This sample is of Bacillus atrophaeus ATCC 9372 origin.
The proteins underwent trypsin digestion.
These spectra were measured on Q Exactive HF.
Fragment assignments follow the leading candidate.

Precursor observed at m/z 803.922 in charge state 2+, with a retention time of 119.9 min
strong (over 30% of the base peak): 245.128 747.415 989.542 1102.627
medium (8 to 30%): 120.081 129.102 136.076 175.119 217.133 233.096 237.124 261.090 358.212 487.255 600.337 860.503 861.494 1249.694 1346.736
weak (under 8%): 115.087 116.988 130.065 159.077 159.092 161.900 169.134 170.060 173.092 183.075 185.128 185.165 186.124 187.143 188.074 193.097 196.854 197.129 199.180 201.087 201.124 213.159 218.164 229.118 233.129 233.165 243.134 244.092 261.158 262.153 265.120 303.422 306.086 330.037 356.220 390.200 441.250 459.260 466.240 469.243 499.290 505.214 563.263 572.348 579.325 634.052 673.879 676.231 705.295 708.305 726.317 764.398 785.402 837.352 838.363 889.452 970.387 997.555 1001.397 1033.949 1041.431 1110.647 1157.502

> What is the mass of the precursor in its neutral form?
Neutral mass = 2 × (m/z − 1.00728) = 1605.829 Da.

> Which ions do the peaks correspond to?
175.12 -> y1, 466.24 -> y4, 579.33 -> y5, 747.42 -> y7, 860.50 -> y8, 989.54 -> y9, 1102.63 -> y10, 1249.69 -> y11, 1346.74 -> y12, 673.88 -> y12^2, 261.09 -> b2, 505.21 -> b4, 233.10 -> a2, 185.13 -> internal AI, 217.13 -> internal PF-CO, 233.17 -> internal FI-CO, 243.13 -> internal IE, 245.13 -> internal PF, 261.16 -> internal FI, 356.22 -> internal IEL, 358.21 -> internal PFI, 390.20 -> internal FIE, 487.26 -> internal EPFI, 600.34 -> internal PFIEL, 120.08 -> Imm-F

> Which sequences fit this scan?
MEPFIELPAIFSGR (prob. 99%)

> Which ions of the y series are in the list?
y1, y4, y5, y7, y8, y9, y10, y11 and y12.

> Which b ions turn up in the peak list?
b2 and b4.

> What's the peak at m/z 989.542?
m/z 989.542: y9, the last 9 residues (ELPAIFSGR), charge 1+.

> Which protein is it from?
Cytochrome c synthesis protein (BATR1942_09445, A0ABM5LYQ5), residues 238 to 251.